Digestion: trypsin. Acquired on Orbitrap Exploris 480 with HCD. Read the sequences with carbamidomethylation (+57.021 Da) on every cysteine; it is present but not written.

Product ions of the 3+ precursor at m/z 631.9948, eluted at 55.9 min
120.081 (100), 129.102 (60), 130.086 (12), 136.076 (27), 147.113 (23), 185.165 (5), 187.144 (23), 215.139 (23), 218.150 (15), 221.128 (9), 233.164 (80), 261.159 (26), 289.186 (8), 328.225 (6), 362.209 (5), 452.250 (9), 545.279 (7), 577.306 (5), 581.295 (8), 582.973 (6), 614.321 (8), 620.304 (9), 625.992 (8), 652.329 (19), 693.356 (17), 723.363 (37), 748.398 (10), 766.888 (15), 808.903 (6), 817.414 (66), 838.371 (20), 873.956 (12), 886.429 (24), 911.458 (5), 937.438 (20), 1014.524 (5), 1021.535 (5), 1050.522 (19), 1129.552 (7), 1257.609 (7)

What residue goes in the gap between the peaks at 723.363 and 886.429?
A difference of 163.066 is observed; it matches tyrosine (Y), residue mass 163.063.

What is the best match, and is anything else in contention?
FLTFKQDKYAAEYAAK (confident, 99%)

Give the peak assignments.
147.113: y(1)+; 218.150: y(2)+; 289.186: y(3)+; 452.250: y(4)+; 581.295: y(5)+; 652.329: y(6)+; 723.363: y(7)+; 886.429: y(8)+; 1014.524: y(9)+; 1129.552: y(10)+; 1257.609: y(11)+; 693.356: y(12)++; 766.888: y(13)++; 817.414: y(14)++; 545.279: y(14)+++; 873.956: y(15)++; 582.973: y(15)+++; 261.159: b(2)+; 362.209: b(3)+; 129.102: y(1)-H2O+; 130.086: y(1)-NH3+; 620.304: y(11)-H2O++; 808.903: y(14)-NH3++; 748.398: b(6)-NH3+; 577.306: b(9)-H2O++; 233.164: a(2)+; 625.992: precursor-H2O+++; 120.081: imm. F; 136.076: imm. Y
Looks chimeric with: TIIVDSTVTCR, 2+, precursor 632.83. Ions: 215.139: b(2)+; 328.225: b(3)+; 838.371: y(7)+; 937.438: y(8)+; 1050.522: y(9)+